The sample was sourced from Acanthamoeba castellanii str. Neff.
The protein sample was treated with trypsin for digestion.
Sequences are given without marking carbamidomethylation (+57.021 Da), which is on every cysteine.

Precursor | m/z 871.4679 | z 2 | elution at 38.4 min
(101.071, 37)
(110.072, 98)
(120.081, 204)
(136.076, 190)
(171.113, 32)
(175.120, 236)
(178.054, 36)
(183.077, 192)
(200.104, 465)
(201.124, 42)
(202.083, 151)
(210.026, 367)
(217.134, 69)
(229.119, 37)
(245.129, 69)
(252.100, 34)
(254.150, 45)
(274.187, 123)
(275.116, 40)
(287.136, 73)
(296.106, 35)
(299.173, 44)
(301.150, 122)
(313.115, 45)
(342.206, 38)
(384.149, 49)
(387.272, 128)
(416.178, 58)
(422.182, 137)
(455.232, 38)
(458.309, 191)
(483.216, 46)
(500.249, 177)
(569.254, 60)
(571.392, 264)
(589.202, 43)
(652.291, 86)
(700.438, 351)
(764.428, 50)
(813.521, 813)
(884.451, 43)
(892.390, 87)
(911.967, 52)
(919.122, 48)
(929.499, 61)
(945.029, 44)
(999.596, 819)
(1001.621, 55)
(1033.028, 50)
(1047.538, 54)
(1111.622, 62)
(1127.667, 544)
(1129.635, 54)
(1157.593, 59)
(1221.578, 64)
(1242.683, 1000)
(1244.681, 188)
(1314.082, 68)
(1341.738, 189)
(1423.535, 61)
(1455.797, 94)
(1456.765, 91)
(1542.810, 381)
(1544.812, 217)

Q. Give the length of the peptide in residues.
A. 15 residues.

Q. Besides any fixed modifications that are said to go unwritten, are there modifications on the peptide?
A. None.

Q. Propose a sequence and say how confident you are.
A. AQSNVDQWLELALVR, near certain

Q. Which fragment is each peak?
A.
- y10, 1242.683
- y8, 999.596
- y7, 813.521
- y9, 1127.667
- b2, 200.104
- y13, 1542.810
- y6, 700.438
- y5, 571.392
- y1, 175.120
- b2-NH3, 183.077
- y4, 458.309
- y11, 1341.738
- b5, 500.249
- int(SN), 202.083
- y3, 387.272
- y2, 274.187
- int(SNV), 301.150
- y12, 1455.797
- b3, 287.136
- int(SNVD), 416.178
- b4-NH3, 384.149
- b5-NH3, 483.216
- imm(Q), 101.071